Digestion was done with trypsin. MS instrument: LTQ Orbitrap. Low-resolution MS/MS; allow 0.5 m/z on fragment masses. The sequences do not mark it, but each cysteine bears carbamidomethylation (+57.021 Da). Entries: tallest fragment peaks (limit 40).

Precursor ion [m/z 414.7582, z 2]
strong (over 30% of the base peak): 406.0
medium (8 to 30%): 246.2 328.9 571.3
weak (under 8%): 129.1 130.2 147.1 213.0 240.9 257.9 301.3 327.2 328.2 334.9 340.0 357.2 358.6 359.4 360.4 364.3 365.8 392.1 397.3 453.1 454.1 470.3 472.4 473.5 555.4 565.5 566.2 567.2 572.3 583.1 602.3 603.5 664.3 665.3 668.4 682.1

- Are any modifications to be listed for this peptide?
  Nope.

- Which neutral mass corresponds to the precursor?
  M = (m/z − 1.00728) × 2 = 827.502 Da.

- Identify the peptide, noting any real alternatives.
    CPVLIVK [99%]

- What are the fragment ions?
  147.1,y1
246.2,y2
357.2,b3
359.4,y3
360.4,y3 M+1
406.0,prec-H2O++
472.4,y4
473.5,y4 M+1
571.3,y5
572.3,y5 M+1
664.3,b6-H2O
668.4,y6

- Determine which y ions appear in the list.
  y1, y2, y3, y4, y5 and y6.